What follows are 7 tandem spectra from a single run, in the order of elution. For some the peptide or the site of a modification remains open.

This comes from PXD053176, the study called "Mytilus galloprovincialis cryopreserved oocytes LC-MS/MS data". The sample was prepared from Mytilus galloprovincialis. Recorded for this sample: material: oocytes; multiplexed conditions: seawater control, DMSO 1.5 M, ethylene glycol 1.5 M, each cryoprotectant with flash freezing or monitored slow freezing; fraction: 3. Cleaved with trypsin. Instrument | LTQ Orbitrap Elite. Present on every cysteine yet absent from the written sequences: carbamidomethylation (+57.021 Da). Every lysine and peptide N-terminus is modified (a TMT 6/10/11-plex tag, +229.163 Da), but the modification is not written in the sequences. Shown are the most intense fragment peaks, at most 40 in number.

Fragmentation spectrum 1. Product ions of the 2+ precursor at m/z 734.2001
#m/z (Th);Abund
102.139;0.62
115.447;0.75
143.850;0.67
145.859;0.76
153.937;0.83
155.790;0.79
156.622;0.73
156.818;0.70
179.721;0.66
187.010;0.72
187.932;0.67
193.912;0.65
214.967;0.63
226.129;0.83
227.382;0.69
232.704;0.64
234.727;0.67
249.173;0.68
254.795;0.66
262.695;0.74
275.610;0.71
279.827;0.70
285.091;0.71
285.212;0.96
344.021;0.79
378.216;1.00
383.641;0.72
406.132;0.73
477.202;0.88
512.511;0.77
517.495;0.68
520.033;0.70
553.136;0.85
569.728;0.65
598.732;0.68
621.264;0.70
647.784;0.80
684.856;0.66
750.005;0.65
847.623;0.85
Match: unidentified

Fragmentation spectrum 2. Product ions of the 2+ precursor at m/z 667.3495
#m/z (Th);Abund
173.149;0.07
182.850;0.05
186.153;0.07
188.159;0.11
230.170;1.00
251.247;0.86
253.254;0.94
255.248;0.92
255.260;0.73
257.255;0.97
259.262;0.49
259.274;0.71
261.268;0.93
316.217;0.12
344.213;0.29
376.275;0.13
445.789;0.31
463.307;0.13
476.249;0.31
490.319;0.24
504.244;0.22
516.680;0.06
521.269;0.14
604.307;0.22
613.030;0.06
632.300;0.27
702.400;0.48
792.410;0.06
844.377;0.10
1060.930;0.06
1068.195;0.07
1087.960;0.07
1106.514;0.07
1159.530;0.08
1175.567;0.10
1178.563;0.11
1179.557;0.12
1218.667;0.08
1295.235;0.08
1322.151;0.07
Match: NCQPDNK
Assignment confidence: favoured, 75%
Alternative assignments: none found
Identified fragments: cleaved tag = 230.170, y4 = 702.400, a2 = 476.249, b1 = 344.213, b3 = 632.300, y2 = 490.319, a3 = 604.307, b2 = 504.244, y1 = 376.275, a1 = 316.217, b5 = 844.377

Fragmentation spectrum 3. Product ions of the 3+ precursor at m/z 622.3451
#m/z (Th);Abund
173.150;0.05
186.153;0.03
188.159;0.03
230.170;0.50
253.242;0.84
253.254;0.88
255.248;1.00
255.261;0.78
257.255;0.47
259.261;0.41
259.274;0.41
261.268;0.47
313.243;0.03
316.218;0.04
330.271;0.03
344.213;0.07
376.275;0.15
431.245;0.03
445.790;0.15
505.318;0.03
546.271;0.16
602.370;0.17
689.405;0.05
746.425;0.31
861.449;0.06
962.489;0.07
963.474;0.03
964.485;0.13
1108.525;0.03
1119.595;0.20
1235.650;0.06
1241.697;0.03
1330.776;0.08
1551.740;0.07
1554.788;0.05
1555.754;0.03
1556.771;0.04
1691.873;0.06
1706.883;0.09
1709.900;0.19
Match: unidentified

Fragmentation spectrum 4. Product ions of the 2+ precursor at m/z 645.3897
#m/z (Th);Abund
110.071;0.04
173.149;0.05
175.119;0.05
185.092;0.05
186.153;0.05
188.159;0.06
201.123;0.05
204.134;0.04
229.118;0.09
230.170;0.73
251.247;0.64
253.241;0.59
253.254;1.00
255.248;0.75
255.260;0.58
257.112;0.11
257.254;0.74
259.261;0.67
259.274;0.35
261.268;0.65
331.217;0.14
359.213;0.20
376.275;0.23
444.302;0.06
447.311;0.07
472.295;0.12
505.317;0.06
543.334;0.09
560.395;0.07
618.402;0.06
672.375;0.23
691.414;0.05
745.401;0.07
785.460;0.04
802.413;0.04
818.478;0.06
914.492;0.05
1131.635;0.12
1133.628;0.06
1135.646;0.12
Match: ELAELEK
Assignment confidence: probable, 85%
Alternative assignments: none found
Identified fragments: cleaved tag = 230.170, b4 = 672.375, y1 = 376.275, b1 = 359.213, a1 = 331.217, b2 = 472.295, b3 = 543.334, a2 = 444.302, y5 = 818.478, y2 = 505.317, y3 = 618.402, b5 = 785.460

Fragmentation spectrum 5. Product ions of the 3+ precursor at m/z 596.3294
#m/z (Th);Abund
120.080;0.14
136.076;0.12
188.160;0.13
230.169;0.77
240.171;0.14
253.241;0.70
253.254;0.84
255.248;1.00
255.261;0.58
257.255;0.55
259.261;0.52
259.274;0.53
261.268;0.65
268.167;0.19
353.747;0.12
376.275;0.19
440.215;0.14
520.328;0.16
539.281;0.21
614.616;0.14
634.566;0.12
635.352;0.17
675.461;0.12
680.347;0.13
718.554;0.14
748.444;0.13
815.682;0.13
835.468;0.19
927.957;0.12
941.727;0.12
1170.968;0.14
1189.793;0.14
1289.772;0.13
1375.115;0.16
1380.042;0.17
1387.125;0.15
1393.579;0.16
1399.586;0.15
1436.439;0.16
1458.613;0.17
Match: unknown

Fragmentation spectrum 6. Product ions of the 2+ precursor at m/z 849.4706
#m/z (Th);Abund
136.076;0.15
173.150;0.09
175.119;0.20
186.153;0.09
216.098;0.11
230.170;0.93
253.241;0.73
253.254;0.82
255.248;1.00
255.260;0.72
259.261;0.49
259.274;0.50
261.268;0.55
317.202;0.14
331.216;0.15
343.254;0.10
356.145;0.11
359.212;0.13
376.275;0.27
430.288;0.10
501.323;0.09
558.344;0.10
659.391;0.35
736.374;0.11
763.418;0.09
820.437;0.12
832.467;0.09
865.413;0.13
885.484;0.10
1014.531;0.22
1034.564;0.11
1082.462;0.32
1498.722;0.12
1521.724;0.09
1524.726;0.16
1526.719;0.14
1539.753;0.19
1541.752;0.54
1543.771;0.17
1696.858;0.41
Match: SLAFDIETESK
Assignment confidence: uncertain, 60%
Alternative assignments: none found
Identified fragments: cleaved tag = 230.170, y1 = 376.275, b1 = 317.202, b2 = 430.288, b3 = 501.323, b5 = 763.418
Looks chimeric with: QVTTPEEISQVATISANGDK (3+), giving b3 = 558.344, b4 = 659.391, y6 = 820.437, b6 = 885.484, b7 = 1014.531, y8 = 1034.564

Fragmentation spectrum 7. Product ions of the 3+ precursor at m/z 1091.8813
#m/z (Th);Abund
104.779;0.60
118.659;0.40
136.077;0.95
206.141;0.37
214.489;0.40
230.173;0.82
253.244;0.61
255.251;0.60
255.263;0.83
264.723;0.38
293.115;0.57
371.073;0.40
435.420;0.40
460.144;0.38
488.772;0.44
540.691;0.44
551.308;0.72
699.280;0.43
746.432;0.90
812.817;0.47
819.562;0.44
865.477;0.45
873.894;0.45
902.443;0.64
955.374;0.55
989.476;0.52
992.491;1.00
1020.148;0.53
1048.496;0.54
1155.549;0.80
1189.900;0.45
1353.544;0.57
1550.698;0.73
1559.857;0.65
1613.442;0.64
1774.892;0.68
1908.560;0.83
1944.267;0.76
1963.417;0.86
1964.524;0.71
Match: none found